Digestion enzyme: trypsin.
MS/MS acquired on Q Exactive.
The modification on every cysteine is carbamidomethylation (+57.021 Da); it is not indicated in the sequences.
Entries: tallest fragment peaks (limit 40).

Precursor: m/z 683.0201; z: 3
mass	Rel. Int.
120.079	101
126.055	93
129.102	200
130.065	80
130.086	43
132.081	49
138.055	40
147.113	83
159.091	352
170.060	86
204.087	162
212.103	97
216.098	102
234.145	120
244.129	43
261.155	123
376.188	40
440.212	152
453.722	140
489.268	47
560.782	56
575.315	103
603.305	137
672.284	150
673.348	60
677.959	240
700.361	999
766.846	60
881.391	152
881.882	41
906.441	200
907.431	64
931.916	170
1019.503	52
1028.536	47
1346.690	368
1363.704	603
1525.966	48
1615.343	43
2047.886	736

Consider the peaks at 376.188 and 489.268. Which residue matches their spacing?
The gap comes to 113.080. The residue that fits is leucine or isoleucine (L/I), residue mass 113.084.

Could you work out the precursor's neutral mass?
M = (m/z − 1.00728) × 3 = 2046.038 Da.

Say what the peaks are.
mz,ion
120.079,imm F
129.102,y1-H2O
130.086,y1-NH3
147.113,y1
244.129,b2
261.155,y2
376.188,y3
440.212,PNLD internal
453.722,b8(2+)
489.268,y4
560.782,b10(2+)
603.305,y5
700.361,y6
906.441,b8
1019.503,b9
1028.536,y9

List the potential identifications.
#1 KDFTQTNALTNLPNLDNK, very strong, 99%

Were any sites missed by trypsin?
Missed cleavage count: 1; located after K1.

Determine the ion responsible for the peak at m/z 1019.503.
The peak at m/z 1019.503 is assigned to b9, which represents the first 9 residues (KDFTQTNAL), charge 1+.

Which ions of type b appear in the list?
b2, b8, b9 and b10.